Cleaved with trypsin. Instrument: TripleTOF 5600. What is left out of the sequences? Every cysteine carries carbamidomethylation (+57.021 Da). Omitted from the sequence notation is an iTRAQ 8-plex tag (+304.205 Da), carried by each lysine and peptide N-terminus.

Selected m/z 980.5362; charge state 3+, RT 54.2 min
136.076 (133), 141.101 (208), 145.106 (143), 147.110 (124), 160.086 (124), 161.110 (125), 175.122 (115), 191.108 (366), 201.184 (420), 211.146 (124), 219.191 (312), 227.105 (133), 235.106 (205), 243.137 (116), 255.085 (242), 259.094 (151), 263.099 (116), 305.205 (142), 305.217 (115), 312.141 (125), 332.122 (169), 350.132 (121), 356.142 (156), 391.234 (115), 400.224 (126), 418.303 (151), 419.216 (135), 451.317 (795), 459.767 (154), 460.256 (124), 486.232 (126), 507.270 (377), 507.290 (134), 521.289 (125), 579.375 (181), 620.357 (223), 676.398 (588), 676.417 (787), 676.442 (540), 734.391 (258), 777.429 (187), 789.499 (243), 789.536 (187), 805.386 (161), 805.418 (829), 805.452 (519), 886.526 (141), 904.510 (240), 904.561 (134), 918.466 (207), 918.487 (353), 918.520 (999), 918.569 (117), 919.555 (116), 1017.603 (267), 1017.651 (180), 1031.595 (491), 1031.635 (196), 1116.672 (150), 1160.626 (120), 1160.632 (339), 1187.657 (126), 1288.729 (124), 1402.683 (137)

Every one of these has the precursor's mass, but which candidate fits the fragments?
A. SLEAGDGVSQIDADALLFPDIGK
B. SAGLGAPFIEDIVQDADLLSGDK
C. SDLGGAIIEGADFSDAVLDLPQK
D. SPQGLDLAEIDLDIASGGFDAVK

SDLGGAIIEGADFSDAVLDLPQK, candidate C. Matched fragment ions of the b and y series: 1 for A, 1 for B, 13 for C and 1 for D.

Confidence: 0.99
Fragment matches:
332.12	internal DFS-H2O
350.13	internal DFS
451.32	y1
507.27	b2
579.38	y2
620.36	b3
676.44	y3
734.39	b5
789.50	y4
886.53	y5-H2O
918.52	b7
1031.60	b8
1116.67	y7
1160.63	y20++
1160.63	b9
1288.73	b11